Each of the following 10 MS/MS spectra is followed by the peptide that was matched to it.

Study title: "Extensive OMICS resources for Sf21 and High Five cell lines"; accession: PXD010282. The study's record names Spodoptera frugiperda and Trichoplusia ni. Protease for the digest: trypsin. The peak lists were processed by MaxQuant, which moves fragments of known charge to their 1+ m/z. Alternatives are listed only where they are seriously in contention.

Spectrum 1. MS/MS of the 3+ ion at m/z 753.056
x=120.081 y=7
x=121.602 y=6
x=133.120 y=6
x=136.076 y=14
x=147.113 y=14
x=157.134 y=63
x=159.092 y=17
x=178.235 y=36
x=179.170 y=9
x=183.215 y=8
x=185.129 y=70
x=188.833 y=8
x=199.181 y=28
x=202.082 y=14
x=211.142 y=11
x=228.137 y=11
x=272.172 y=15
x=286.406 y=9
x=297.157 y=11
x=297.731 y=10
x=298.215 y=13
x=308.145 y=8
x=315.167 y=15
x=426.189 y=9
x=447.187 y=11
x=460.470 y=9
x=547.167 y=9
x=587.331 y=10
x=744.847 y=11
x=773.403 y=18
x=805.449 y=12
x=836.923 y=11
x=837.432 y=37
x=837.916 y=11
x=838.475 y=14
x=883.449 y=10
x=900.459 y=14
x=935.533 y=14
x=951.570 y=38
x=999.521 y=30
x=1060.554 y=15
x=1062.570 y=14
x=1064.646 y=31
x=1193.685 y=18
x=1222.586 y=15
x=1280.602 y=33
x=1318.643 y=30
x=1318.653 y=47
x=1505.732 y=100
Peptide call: ALLATDPAYDNLVQLM[+15.9949]DHLK (90%)
Modifications: oxidation on M16
Peak labels:
immonium Y	136.076
y1	147.113
a2	157.134
b2	185.129
b3	298.215
int. DPAY	447.187
y14^2	836.923
y7-NH3	883.449
y7	900.459
y8-CH4SO	935.533
y8	999.521

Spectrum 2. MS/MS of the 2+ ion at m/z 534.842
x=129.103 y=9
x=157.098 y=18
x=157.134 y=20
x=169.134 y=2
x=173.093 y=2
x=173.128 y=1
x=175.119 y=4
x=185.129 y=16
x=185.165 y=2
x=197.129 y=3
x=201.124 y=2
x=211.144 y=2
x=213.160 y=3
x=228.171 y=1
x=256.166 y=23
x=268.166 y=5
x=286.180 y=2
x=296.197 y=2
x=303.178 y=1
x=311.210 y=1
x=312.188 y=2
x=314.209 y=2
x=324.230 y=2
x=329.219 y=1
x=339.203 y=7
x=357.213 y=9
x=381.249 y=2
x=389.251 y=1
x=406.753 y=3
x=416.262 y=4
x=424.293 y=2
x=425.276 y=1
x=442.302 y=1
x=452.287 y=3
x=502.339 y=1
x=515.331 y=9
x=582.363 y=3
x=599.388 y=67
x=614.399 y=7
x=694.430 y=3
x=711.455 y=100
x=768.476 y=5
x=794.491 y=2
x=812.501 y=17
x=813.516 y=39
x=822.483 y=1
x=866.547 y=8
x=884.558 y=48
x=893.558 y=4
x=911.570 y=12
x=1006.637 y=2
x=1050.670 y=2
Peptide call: ALATLPLLTR (99%)
Modifications: none
Peak labels:
a2	157.134
int. AT	173.093
y1	175.119
b2	185.129
int. LP	211.144
a3	228.171
b3	256.166
int. LPL	324.230
a4	329.219
b4-H2O	339.203
b4	357.213
y3	389.251
int. TLPL	425.276
b5-H2O	452.287
y4	502.339
y5-NH3	582.363
y5	599.388
y7	813.516
y8-H2O	866.547
y8	884.558

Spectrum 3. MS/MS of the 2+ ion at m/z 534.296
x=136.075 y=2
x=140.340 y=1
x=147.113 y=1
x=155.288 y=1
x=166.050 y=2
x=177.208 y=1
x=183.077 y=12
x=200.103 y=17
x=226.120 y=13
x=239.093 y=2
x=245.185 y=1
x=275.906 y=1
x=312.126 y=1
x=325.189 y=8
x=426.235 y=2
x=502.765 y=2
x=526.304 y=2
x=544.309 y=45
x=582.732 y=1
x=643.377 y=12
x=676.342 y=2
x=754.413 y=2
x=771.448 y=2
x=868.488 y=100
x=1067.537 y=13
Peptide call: AQPQVPVNSK (99%)
Modifications: none
Peak labels:
y1	147.113
b2-NH3	183.077
b2	200.103
int. QP	226.120
int. PQV	325.189
y8-NH3^2	426.235
y5-H2O	526.304
y5	544.309
y6	643.377
y7-NH3	754.413
y8	868.488

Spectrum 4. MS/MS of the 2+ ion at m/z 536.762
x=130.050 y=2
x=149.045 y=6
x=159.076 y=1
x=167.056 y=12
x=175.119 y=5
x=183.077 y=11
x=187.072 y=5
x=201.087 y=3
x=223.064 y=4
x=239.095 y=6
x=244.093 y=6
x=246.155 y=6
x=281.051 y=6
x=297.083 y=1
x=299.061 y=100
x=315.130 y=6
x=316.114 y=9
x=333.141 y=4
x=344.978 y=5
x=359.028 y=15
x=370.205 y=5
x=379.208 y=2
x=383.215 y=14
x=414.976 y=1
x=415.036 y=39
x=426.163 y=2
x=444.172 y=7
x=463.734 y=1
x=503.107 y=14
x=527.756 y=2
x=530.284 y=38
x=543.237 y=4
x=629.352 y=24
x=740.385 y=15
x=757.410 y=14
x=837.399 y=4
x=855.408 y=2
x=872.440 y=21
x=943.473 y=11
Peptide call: [+42.0106]-SADQVFHAR (99%)
Modifications: acetylation on the N-terminus
Peak labels:
b1	130.050
int. AD-CO	159.076
y1	175.119
b2-H2O	183.077
int. AD	187.072
b2	201.087
int. DQ	244.093
y2	246.155
int. ADQ	315.130
b3	316.114
y6^2	379.208
y3	383.215
b4-H2O	426.163
b4	444.172
precursor-H2O^2	527.756
y4	530.284
b5	543.237
y5	629.352
y6-NH3	740.385
y6	757.410
y7-NH3	855.408
y7	872.440
y8	943.473

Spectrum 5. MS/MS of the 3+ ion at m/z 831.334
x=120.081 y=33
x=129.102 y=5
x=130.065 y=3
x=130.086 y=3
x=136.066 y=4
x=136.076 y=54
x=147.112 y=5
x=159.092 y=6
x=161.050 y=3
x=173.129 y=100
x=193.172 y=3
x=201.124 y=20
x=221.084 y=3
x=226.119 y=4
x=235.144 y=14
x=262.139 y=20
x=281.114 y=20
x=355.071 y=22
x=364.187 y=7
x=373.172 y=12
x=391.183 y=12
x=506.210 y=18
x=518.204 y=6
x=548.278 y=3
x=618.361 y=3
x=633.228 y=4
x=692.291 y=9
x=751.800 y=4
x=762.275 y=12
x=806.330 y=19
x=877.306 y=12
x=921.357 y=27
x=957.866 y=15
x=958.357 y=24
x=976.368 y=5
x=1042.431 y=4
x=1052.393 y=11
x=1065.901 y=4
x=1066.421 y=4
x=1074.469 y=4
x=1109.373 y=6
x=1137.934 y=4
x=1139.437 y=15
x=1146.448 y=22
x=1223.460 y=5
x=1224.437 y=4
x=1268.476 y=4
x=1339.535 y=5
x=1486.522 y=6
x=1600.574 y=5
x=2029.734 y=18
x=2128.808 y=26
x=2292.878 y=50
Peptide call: SLYVDMRDDEDTMDNWDEDK (99%)
Modifications: none
Peak labels:
y1-H2O	129.102
y1-NH3	130.086
immonium Y	136.076
y1	147.112
immonium W	159.092
a2	173.129
b2	201.124
y2	262.139
b3	364.187
y3-H2O	373.172
y3	391.183
y4	506.210
int. DMRD	518.204
y5	692.291
y6	806.330
y7	921.357
y15^2	957.866
y8	1052.393
y18-NH3^2	1137.934
y18^2	1146.448
y10	1268.476
b11	1339.535
y16	2029.734
y17	2128.808

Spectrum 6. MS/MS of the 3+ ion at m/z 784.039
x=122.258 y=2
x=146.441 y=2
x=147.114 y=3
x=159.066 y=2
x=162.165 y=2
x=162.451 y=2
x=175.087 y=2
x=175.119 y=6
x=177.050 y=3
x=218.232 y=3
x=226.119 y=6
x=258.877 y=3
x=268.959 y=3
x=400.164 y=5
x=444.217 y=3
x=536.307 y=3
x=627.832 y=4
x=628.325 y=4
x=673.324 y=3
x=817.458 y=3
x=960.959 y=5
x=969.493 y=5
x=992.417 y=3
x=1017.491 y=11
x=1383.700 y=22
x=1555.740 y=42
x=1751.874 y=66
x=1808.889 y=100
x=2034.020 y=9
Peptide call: GDSGPQGPVGDEGLQGIRGEPGDR (90%)
Modifications: none
Peak labels:
y1	175.119
int. PQ	226.119
y4	444.217
y12^2	627.832
y20^2	1017.491
y13	1383.700
y15	1555.740
y17	1751.874
y18	1808.889
y20	2034.020

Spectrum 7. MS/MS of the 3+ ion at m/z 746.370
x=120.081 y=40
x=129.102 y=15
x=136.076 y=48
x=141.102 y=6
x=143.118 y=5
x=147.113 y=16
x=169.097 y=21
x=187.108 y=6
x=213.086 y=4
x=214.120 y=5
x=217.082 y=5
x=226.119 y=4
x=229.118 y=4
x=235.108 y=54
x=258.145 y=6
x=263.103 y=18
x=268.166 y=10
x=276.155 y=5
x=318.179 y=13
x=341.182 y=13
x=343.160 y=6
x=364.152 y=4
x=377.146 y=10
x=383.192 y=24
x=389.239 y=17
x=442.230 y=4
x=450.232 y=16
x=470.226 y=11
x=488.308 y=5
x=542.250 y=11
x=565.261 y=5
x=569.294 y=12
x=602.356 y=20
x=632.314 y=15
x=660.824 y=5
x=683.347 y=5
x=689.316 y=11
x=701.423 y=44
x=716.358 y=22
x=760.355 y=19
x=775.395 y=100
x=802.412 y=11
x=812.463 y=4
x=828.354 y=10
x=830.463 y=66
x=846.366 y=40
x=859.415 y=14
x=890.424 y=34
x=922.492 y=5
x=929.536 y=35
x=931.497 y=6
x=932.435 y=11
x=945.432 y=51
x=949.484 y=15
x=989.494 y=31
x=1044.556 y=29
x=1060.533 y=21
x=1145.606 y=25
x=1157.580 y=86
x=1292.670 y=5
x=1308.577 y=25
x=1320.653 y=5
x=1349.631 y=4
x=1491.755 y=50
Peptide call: DFNPDKEVFTDVEVNVLEK (99%)
Modifications: none
Peak labels:
immonium F	120.081
y1-H2O	129.102
y1	147.113
int. PD	213.086
int. VN	214.120
int. TD	217.082
int. EV	229.118
a2	235.108
y2-H2O	258.145
b2	263.103
y2	276.155
int. PDK	341.182
int. EVN	343.160
int. FTD	364.152
b3	377.146
y3	389.239
int. VEVN	442.230
int. PDKE	470.226
y4	488.308
int. PDKEV	569.294
y5	602.356
y6	701.423
int. PDKEVF	716.358
b7-H2O	828.354
y7	830.463
b7	846.366
y8	929.536
b8	945.432
y9	1044.556
y10	1145.606
y11	1292.670
b11	1308.577

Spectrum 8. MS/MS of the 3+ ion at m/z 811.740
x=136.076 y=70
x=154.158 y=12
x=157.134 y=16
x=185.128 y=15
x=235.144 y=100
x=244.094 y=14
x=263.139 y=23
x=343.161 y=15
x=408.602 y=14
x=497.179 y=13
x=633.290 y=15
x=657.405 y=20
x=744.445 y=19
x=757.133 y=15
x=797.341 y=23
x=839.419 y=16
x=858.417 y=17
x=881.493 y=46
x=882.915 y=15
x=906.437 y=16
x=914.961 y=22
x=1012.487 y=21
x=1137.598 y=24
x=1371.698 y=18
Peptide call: YVENVIENTFLDDHSPLSGRK (90%)
Modifications: none
Peak labels:
immonium Y	136.076
a2	235.144
int. EN	244.094
b2	263.139
int. VEN	343.161
y6	657.405
y15^2	858.417
y8	881.493
y16^2	914.961
y12	1371.698

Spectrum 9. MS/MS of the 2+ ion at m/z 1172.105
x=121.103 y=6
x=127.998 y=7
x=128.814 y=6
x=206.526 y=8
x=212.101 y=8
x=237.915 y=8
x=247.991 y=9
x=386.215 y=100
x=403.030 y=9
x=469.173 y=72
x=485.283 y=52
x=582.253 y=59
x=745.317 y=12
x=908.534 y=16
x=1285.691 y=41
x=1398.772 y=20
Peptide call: [-17.0265]-QNQDLYSIIYVDNPVIVPGGR (90%)
Modifications: cyclisation to pyroglutamate on the N-terminus
Peak labels:
y4	386.215
b4	469.173
y5	485.283
b5	582.253
b6	745.317
y9	908.534
y12	1285.691
y13	1398.772

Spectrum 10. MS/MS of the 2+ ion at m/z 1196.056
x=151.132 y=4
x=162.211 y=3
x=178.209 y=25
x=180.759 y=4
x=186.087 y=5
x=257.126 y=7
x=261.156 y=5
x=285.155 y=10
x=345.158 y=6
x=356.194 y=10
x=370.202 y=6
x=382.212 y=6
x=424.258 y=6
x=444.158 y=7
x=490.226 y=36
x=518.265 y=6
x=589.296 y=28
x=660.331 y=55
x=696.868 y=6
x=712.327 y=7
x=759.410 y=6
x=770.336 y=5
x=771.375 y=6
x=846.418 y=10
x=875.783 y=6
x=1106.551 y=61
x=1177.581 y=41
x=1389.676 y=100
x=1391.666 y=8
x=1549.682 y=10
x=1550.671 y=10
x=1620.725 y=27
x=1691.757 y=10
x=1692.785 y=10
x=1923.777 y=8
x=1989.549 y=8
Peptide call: VGQALC[+57.0215]AAAC[+57.0215]PDAPYSVAVGGDNK (99%)
Modifications: carbamidomethylation on C6 and carbamidomethylation on C10
Peak labels:
int. GQ	186.087
int. GQA	257.126
y2	261.156
b3	285.155
int. ALC[+57.0215]	345.158
b4	356.194
int. AC[+57.0215]PD	444.158
y5	490.226
int. PYSVA	518.265
y6	589.296
y7	660.331
y8	759.410
b8	771.375
y9	846.418
y11	1106.551
y12	1177.581
y14	1389.676
y15	1549.682
y16	1620.725
y17	1691.757